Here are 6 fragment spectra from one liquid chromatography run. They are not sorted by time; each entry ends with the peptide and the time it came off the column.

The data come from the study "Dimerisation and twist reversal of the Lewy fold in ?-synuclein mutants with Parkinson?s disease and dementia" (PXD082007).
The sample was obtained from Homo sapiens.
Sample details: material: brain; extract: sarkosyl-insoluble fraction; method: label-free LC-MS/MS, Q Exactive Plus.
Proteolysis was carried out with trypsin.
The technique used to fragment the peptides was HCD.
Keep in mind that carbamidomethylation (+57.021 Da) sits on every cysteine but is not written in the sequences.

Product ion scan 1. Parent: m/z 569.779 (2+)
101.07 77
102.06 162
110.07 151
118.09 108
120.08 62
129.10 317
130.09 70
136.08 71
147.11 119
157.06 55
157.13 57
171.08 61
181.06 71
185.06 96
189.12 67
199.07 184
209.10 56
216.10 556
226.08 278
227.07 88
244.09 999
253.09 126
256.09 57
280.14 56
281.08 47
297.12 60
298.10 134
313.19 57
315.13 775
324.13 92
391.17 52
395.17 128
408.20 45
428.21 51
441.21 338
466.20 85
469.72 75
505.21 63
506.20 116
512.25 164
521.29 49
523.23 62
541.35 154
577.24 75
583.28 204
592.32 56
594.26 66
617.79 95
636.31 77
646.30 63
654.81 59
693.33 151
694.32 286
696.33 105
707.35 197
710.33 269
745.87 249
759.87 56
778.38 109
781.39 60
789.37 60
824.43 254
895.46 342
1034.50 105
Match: NEAIQAAHDAV (very strong, 99%)
Marked peaks:
101.07 77 imm(Q)
102.06 162 imm(E)
110.07 151 imm(H)
118.09 108 y(1)
120.08 62 unknown
129.10 317 unknown
130.09 70 unknown
136.08 71 unknown
147.11 119 unknown
157.06 55 unknown
157.13 57 unknown
171.08 61 unknown
181.06 71 unknown
185.06 96 unknown
189.12 67 y(2)
199.07 184 unknown
209.10 56 internal-AH
216.10 556 a(2)
226.08 278 b(2)-H2O
227.07 88 b(2)-NH3
244.09 999 b(2)
253.09 126 internal-HD
256.09 57 unknown
280.14 56 internal-AAH
281.08 47 unknown
297.12 60 b(3)-H2O
298.10 134 b(3)-NH3
313.19 57 internal-AIQ
315.13 775 b(3)
324.13 92 internal-AHD
391.17 52 unknown
395.17 128 internal-AAHD
408.20 45 internal-QAAH
428.21 51 b(4)
441.21 338 y(4)
466.20 85 unknown
469.72 75 unknown
505.21 63 unknown
506.20 116 unknown
512.25 164 y(5)
521.29 49 unknown
523.23 62 unknown
541.35 154 unknown
577.24 75 unknown
583.28 204 y(6)
592.32 56 unknown
594.26 66 unknown
617.79 95 unknown
636.31 77 unknown
646.30 63 unknown
654.81 59 unknown
693.33 151 y(7)-H2O
694.32 286 y(7)-NH3
696.33 105 unknown
707.35 197 unknown
710.33 269 unknown
745.87 249 unknown
759.87 56 unknown
778.38 109 unknown
781.39 60 unknown
789.37 60 unknown
824.43 254 y(8)
895.46 342 y(9)
1034.50 105 unknown
Eluted at 48.7 min

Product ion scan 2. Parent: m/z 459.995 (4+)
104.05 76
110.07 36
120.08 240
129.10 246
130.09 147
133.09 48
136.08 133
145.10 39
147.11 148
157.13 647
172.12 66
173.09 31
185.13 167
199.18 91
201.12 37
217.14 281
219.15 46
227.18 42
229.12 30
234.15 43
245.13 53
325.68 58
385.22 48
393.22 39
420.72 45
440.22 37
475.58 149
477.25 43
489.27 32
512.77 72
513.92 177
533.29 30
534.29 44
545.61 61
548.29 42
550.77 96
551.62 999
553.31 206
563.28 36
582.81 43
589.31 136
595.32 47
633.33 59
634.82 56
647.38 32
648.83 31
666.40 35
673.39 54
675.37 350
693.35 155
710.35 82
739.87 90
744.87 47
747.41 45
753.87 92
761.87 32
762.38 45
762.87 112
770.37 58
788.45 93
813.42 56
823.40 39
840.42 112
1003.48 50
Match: ALIDRPAPYFERSSSK (very strong, 99%)
Marked peaks:
104.05 76 unknown
110.07 36 unknown
120.08 240 imm(F)
129.10 246 y(1)-H2O
130.09 147 y(1)-NH3
133.09 48 unknown
136.08 133 imm(Y)
145.10 39 unknown
147.11 148 y(1)
157.13 647 a(2)
172.12 66 unknown
173.09 31 unknown
185.13 167 b(2)
199.18 91 internal-LI-CO
201.12 37 internal-ID-CO
217.14 281 unknown
219.15 46 unknown
227.18 42 internal-LI
229.12 30 internal-ID
234.15 43 y(2)
245.13 53 unknown
325.68 58 unknown
385.22 48 internal-IDR
393.22 39 unknown
420.72 45 y(7)(2+)
440.22 37 internal-DRPA
475.58 149 y(12)(3+)
477.25 43 unknown
489.27 32 unknown
512.77 72 unknown
513.92 177 y(13)(3+)
533.29 30 unknown
534.29 44 unknown
545.61 61 unknown
548.29 42 unknown
550.77 96 y(9)(2+)
551.62 999 y(14)(3+)
553.31 206 unknown
563.28 36 unknown
582.81 43 unknown
589.31 136 y(15)(3+)
595.32 47 unknown
633.33 59 unknown
634.82 56 y(11)(2+)
647.38 32 unknown
648.83 31 unknown
666.40 35 b(6)
673.39 54 unknown
675.37 350 unknown
693.35 155 y(6)
710.35 82 unknown
739.87 90 unknown
744.87 47 unknown
747.41 45 unknown
753.87 92 unknown
761.87 32 y(13)-NH3(2+)
762.38 45 y(13)-NH3(2+) isotope
762.87 112 unknown
770.37 58 unknown
788.45 93 unknown
813.42 56 unknown
823.40 39 y(7)-NH3
840.42 112 y(7)
1003.48 50 y(8)
Eluted at 83.0 min

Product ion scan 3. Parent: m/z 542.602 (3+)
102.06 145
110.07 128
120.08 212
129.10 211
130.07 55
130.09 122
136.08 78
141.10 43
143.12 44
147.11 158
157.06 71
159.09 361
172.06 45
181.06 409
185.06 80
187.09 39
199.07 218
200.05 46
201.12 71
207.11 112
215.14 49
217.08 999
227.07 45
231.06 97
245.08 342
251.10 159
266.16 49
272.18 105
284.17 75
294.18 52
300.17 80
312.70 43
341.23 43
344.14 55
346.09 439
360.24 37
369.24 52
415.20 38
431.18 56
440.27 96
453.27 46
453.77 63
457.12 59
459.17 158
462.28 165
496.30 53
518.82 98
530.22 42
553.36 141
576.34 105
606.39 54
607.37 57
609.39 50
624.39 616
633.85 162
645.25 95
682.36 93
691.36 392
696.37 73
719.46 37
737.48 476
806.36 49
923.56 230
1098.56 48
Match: DEDDDLWIALRHK (very strong, 99%)
Marked peaks:
102.06 145 imm(E)
110.07 128 imm(H)
120.08 212 unknown
129.10 211 y(1)-H2O
130.07 55 unknown
130.09 122 y(1)-NH3
136.08 78 unknown
141.10 43 unknown
143.12 44 unknown
147.11 158 y(1)
157.06 71 unknown
159.09 361 imm(W)
172.06 45 unknown
181.06 409 unknown
185.06 80 unknown
187.09 39 unknown
199.07 218 unknown
200.05 46 unknown
201.12 71 unknown
207.11 112 unknown
215.14 49 unknown
217.08 999 a(2)
227.07 45 b(2)-H2O
231.06 97 internal-DD
245.08 342 b(2)
251.10 159 unknown
266.16 49 y(2)-H2O
272.18 105 internal-LW-CO
284.17 75 y(2)
294.18 52 unknown
300.17 80 internal-LW
312.70 43 y(5)(2+)
341.23 43 internal-ALR
344.14 55 internal-DDL
346.09 439 internal-DDD
360.24 37 unknown
369.24 52 y(6)(2+)
415.20 38 internal-DLW
431.18 56 unknown
440.27 96 y(3)
453.27 46 unknown
453.77 63 y(7)-NH3(2+)
457.12 59 b(4)-H2O
459.17 158 internal-DDDL
462.28 165 y(7)(2+)
496.30 53 unknown
518.82 98 y(8)(2+)
530.22 42 internal-DDLW
553.36 141 y(4)
576.34 105 y(9)(2+)
606.39 54 unknown
607.37 57 y(5)-NH3
609.39 50 unknown
624.39 616 y(5)
633.85 162 y(10)(2+)
645.25 95 unknown
682.36 93 y(11)-H2O(2+)
691.36 392 y(11)(2+)
696.37 73 unknown
719.46 37 unknown
737.48 476 y(6)
806.36 49 unknown
923.56 230 y(7)
1098.56 48 unknown
Eluted at 125.9 min

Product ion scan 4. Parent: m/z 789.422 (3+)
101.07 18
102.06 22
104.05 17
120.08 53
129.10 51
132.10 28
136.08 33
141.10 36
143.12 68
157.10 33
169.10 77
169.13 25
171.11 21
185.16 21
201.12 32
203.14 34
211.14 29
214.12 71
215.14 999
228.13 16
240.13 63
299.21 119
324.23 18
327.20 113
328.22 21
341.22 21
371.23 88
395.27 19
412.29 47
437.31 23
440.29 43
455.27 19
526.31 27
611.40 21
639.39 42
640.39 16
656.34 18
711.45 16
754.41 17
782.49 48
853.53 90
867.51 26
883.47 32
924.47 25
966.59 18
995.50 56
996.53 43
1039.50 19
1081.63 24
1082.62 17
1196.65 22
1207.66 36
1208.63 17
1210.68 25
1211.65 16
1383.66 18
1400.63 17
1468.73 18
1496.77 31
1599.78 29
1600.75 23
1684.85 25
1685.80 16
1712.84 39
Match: GVGIISEGNETVEDIAARLNIPV (very strong, 99%)
Marked peaks:
101.07 18 unknown
102.06 22 imm(E)
104.05 17 unknown
120.08 53 unknown
129.10 51 a(2)
132.10 28 unknown
136.08 33 unknown
141.10 36 unknown
143.12 68 internal-GI-CO
157.10 33 b(2)
169.10 77 unknown
169.13 25 unknown
171.11 21 internal-GI
185.16 21 unknown
201.12 32 internal-IS
203.14 34 unknown
211.14 29 internal-IP
214.12 71 b(3)
215.14 999 y(2)
228.13 16 internal-LN
240.13 63 unknown
299.21 119 a(4)
324.23 18 unknown
327.20 113 b(4)
328.22 21 y(3)
341.22 21 internal-LNI
371.23 88 internal-GIIS
395.27 19 unknown
412.29 47 a(5)
437.31 23 unknown
440.29 43 b(5)
455.27 19 internal-ARLN
526.31 27 unknown
611.40 21 unknown
639.39 42 unknown
640.39 16 unknown
656.34 18 unknown
711.45 16 y(6)
754.41 17 unknown
782.49 48 y(7)
853.53 90 y(8)
867.51 26 unknown
883.47 32 unknown
924.47 25 unknown
966.59 18 unknown
995.50 56 unknown
996.53 43 unknown
1039.50 19 b(11)-H2O
1081.63 24 y(10)
1082.62 17 unknown
1196.65 22 unknown
1207.66 36 unknown
1208.63 17 unknown
1210.68 25 y(11)
1211.65 16 unknown
1383.66 18 unknown
1400.63 17 unknown
1468.73 18 unknown
1496.77 31 unknown
1599.78 29 unknown
1600.75 23 unknown
1684.85 25 unknown
1685.80 16 unknown
1712.84 39 unknown
Eluted at 148.8 min

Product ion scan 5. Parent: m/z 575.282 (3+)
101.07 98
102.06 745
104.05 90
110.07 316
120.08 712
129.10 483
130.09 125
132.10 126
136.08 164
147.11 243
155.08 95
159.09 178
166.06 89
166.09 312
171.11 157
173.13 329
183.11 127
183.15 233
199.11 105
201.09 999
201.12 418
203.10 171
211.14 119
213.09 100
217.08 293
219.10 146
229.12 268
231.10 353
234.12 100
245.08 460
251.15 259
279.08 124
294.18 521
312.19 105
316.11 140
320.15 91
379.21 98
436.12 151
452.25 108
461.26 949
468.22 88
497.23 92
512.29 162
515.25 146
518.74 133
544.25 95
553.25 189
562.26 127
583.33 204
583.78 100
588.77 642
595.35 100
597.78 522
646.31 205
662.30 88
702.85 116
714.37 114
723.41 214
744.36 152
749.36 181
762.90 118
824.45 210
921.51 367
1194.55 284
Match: DEAKAPHWTSAPLTEA (very strong, 99%)
Marked peaks:
101.07 98 unknown
102.06 745 imm(E)
104.05 90 unknown
110.07 316 imm(H)
120.08 712 unknown
129.10 483 unknown
130.09 125 unknown
132.10 126 unknown
136.08 164 unknown
147.11 243 unknown
155.08 95 unknown
159.09 178 imm(W)
166.06 89 unknown
166.09 312 unknown
171.11 157 unknown
173.13 329 unknown
183.11 127 unknown
183.15 233 unknown
199.11 105 unknown
201.09 999 y(2)-H2O
201.12 418 unknown
203.10 171 unknown
211.14 119 unknown
213.09 100 unknown
217.08 293 a(2)
219.10 146 y(2)
229.12 268 unknown
231.10 353 unknown
234.12 100 unknown
245.08 460 b(2)
251.15 259 unknown
279.08 124 unknown
294.18 521 internal-PLT-H2O
312.19 105 internal-PLT
316.11 140 b(3)
320.15 91 y(3)
379.21 98 unknown
436.12 151 unknown
452.25 108 unknown
461.26 949 unknown
468.22 88 b(8)(2+)
497.23 92 b(5)-H2O
512.29 162 unknown
515.25 146 b(5)
518.74 133 b(9)(2+)
544.25 95 unknown
553.25 189 b(10)-H2O(2+)
562.26 127 b(10)(2+)
583.33 204 unknown
583.78 100 unknown
588.77 642 b(11)-H2O(2+)
595.35 100 unknown
597.78 522 b(11)(2+)
646.31 205 b(12)(2+)
662.30 88 unknown
702.85 116 b(13)(2+)
714.37 114 unknown
723.41 214 unknown
744.36 152 b(14)-H2O(2+)
749.36 181 b(7)
762.90 118 unknown
824.45 210 unknown
921.51 367 unknown
1194.55 284 b(11)
Eluted at 99.6 min

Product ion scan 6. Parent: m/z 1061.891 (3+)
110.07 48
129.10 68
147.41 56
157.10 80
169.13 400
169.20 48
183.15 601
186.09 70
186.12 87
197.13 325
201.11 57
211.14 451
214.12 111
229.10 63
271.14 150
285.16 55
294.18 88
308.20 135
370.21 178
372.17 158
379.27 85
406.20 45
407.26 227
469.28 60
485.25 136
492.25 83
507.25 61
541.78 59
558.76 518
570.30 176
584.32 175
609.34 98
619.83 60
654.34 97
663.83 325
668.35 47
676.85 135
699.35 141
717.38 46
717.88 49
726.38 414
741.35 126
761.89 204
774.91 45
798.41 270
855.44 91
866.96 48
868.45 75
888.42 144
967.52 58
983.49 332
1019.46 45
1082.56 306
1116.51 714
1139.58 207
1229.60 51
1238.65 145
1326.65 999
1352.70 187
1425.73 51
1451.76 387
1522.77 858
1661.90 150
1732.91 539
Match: YAHLVDVGQVGVNVPIPVPLPMFSFTGSRS (very strong, 99%)
Marked peaks:
110.07 48 imm(H)
129.10 68 internal-VG-CO
147.41 56 unknown
157.10 80 internal-VG
169.13 400 internal-VP-CO
169.20 48 unknown
183.15 601 internal-PI-CO
186.09 70 internal-GQ
186.12 87 internal-VN-CO
197.13 325 internal-VP
201.11 57 internal-PM-CO
211.14 451 internal-PI
214.12 111 internal-VN
229.10 63 internal-PM
271.14 150 internal-GVN
285.16 55 internal-VGQ
294.18 88 internal-PVP
308.20 135 internal-PIP
370.21 178 internal-VGVN
372.17 158 b(3)
379.27 85 unknown
406.20 45 y(4)
407.26 227 internal-VPIP
469.28 60 unknown
485.25 136 b(4)
492.25 83 b(9)(2+)
507.25 61 y(5)
541.78 59 b(10)(2+)
558.76 518 y(10)(2+)
570.30 176 b(11)(2+)
584.32 175 b(5)
609.34 98 unknown
619.83 60 b(12)(2+)
654.34 97 unknown
663.83 325 y(12)(2+)
668.35 47 unknown
676.85 135 b(13)(2+)
699.35 141 b(6)
717.38 46 b(14)-H2O(2+)
717.88 49 b(14)-NH3(2+)
726.38 414 b(14)(2+)
741.35 126 y(7)
761.89 204 y(14)(2+)
774.91 45 b(15)(2+)
798.41 270 b(7)
855.44 91 b(8)
866.96 48 y(16)(2+)
868.45 75 unknown
888.42 144 y(8)
967.52 58 unknown
983.49 332 b(9)
1019.46 45 y(9)
1082.56 306 b(10)
1116.51 714 y(10)
1139.58 207 b(11)
1229.60 51 y(11)
1238.65 145 b(12)
1326.65 999 y(12)
1352.70 187 b(13)
1425.73 51 y(13)
1451.76 387 b(14)
1522.77 858 y(14)
1661.90 150 b(16)
1732.91 539 y(16)
Eluted at 148.8 min